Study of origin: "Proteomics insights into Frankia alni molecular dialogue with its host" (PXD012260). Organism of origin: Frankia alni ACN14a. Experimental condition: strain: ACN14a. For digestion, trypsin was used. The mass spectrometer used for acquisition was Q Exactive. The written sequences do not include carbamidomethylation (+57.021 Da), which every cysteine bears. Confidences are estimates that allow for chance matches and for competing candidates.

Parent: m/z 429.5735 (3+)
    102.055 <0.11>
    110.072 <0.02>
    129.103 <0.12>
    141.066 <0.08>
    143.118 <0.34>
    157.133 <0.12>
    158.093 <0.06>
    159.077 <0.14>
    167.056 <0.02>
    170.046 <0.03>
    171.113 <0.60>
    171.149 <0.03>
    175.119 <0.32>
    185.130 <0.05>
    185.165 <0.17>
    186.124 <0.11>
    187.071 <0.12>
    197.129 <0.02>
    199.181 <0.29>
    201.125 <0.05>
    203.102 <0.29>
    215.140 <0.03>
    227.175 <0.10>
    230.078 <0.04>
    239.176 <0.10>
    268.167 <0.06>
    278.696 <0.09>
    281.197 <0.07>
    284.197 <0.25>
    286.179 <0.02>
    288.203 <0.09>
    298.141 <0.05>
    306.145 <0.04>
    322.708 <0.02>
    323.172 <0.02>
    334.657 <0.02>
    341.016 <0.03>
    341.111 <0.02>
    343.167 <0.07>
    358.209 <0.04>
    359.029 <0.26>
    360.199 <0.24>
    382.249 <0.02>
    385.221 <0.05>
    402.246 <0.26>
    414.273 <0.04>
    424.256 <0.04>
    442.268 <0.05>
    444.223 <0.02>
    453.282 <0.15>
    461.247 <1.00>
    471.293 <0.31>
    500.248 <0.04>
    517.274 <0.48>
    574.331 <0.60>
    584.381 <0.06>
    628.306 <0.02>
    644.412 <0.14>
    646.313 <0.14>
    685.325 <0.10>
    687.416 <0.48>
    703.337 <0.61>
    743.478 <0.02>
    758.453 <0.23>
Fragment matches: 175.119 y1 | 288.203 y2 | 402.246 y3 | 517.274 y4 | 646.313 y5 | 703.337 y6 | 186.124 b2 | 471.293 b5 | 584.381 b6 | 158.093 y1-NH3 | 385.221 y3-NH3 | 500.248 y4-NH3 | 628.306 y5-H2O | 685.325 y6-H2O | 343.167 y6-H2O++ | 281.197 b3-H2O | 382.249 b4-H2O | 453.282 b5-H2O | 268.167 internal-LTA-H2O | 286.179 internal-LTA | 414.273 internal-KLTA | 102.055 imm E
Possible identities:
* GKLTALGEDNLR, secure
Modified residues: none
Intensity explained: 33%
Cleavages seen: 8 of 11
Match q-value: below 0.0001
Source protein: Uridylate kinase (pyrH, Q0RBL9)
Position in protein: 88-99
Probably mixed in: VALITGGAR (2+), giving 171.113 b2 | 284.197 b3 | 360.199 y4 | 461.247 y5 | 574.331 y6 | 687.416 y7 | 758.453 y8